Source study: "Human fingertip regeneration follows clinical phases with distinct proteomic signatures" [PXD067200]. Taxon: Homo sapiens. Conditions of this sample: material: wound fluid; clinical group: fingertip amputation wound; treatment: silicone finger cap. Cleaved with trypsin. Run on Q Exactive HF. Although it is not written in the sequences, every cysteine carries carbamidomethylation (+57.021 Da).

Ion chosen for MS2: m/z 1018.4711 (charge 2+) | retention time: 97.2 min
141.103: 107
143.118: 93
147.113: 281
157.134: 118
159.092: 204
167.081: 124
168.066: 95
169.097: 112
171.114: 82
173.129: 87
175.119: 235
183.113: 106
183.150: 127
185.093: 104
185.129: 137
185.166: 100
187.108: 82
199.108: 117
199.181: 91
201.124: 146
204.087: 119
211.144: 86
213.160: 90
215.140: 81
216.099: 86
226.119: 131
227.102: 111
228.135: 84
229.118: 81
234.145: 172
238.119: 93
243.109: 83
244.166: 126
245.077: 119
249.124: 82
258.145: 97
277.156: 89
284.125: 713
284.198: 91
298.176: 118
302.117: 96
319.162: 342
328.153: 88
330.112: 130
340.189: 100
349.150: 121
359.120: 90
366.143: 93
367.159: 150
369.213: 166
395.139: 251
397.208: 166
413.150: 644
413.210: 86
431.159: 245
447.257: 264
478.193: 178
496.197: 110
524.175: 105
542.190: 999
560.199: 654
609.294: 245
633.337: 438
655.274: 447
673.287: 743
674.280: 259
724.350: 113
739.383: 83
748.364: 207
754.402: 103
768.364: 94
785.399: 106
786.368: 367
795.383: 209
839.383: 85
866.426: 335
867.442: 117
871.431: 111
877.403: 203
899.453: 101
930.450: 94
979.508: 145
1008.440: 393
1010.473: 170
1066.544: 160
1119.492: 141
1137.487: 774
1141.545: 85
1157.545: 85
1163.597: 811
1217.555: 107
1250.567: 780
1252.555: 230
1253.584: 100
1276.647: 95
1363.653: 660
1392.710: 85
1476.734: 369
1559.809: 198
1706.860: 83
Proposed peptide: [Formyl]-M[Oxidation]GPTELLIEMEDWKGDK
Confidence: 65%
Other candidates: M[Oxidation]GPT[Formyl]ELLIEMEDWKGDK, probability 15%; [Formyl]-MGP[Oxidation]TELLIEMEDWKGDK, probability 5%; other, probability 15%
The doubt is over which residue is modified.
From protein: Fibrinogen beta chain (FGB, P02675)
Protein positions: 335-351
Species: Homo sapiens
Fragment matches (first sequence):
m/z 147.113: y1
m/z 159.092: Imm-W
m/z 171.114: internal-PT-CO
m/z 199.108: internal-PT
m/z 245.077: internal-ED
m/z 302.117: a3
m/z 319.162: y3
m/z 328.153: internal-PTE
m/z 330.112: b3
m/z 367.159: b4-CH4SO
m/z 413.150: b4-H2O
m/z 431.159: b4
m/z 447.257: y4
m/z 542.190: b5-H2O
m/z 560.199: b5
m/z 633.337: y5
m/z 655.274: b6-H2O
m/z 673.287: b6
m/z 748.364: y6
m/z 768.364: b7-H2O
m/z 786.368: b7
m/z 877.403: y7
m/z 899.453: b8
m/z 1008.440: y8
m/z 1010.473: b9-H2O
m/z 1119.492: y9-H2O
m/z 1137.487: y9
m/z 1250.567: y10
m/z 1363.653: y11
m/z 1476.734: y12